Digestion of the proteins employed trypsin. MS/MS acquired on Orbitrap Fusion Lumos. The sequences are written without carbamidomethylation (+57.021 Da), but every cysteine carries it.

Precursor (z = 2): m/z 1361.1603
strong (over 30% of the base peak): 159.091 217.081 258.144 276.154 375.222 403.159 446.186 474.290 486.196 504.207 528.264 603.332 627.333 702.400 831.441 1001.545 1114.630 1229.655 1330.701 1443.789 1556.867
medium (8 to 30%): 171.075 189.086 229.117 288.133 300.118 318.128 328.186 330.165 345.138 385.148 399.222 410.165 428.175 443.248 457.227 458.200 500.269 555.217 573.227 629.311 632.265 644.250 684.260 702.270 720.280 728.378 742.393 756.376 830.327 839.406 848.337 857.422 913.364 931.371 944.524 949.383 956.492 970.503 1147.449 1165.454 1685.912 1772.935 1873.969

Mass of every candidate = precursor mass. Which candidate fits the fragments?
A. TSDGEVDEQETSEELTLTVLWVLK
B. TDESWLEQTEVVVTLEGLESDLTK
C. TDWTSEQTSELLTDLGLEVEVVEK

C, TDWTSEQTSELLTDLGLEVEVVEK.

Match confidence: 99%
Matched peaks: 159.091 W immonium, 189.086 a2, 217.081 b2, 229.117 int. DL, 258.144 y2-H2O, 276.154 y2, 288.133 int. WT, 300.118 int. TSE-H2O, 318.128 int. TSE, 328.186 int. VEV, 330.165 int. SEL, 345.138 int. SEQ, 375.222 y3, 385.148 b3-H2O, 399.222 int. DLGL, 403.159 b3, 443.248 int. SELL, 446.186 int. TSEQ, 457.227 int. EVEV, 474.290 y4, 486.196 b4-H2O, 504.207 b4, 573.227 b5-H2O, 603.332 y5, 702.270 b6-H2O, 702.400 y6, 720.280 b6, 830.327 b7-H2O, 831.441 y7, 848.337 b7, 931.371 b8-H2O, 944.524 y8, 949.383 b8, 1001.545 y9, 1114.630 y10, 1147.449 b10-H2O, 1165.454 b10, 1229.655 y11, 1330.701 y12, 1443.789 y13, 1556.867 y14, 1685.912 y15, 1772.935 y16